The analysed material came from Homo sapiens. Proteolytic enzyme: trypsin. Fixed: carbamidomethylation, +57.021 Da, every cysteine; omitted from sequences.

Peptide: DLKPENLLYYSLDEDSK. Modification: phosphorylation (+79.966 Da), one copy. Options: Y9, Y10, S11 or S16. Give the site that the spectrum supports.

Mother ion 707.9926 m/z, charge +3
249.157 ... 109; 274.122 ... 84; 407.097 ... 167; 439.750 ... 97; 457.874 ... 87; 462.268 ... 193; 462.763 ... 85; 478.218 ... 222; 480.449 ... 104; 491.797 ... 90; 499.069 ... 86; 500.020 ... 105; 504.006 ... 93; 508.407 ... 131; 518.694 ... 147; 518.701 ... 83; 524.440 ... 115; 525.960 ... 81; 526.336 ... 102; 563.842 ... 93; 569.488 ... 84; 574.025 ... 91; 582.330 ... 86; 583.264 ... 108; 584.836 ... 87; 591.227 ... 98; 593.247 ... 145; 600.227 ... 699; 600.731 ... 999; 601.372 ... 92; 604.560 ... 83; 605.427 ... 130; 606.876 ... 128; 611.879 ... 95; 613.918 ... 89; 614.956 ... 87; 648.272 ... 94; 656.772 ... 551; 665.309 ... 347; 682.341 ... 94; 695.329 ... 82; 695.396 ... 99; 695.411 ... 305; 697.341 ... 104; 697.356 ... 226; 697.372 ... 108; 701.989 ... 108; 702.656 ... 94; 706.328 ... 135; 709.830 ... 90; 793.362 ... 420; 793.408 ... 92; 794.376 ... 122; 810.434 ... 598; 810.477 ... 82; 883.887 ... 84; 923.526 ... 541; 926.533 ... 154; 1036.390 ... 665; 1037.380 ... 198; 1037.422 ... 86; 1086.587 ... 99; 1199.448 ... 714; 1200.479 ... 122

A fit to y8++ at 518.694, y8 at 1036.390 and b9 at 1086.587 is obtained with Y10 and not with Y9. Y10, not S11, is consistent with b10++ at 665.309 and y7 at 793.362. Compatible with y4 at 478.218, b10++ at 665.309 and y7 at 793.362: Y10. Not compatible: S16. The modification is located at Y10, i.e. DLKPENLLYY(+79.97)SLDEDSK.

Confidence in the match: 99%
Matched peaks: y9++ 13C = 600.731 | y9 = 1199.448 | y9++ = 600.227 | y8 = 1036.390 | b7 = 810.434 | y10++ = 656.772 | b8 = 923.526 | y7 = 793.362 | b10++ = 665.309 | b6 = 697.356 | y4 = 478.218 | b8++ = 462.268 | y8++ = 518.694 | y5 = 593.247 | y6 = 706.328 | precursor-H2O+++ = 701.989 | b9 = 1086.587 | y9-H2O++ = 591.227 | b7-NH3 = 793.408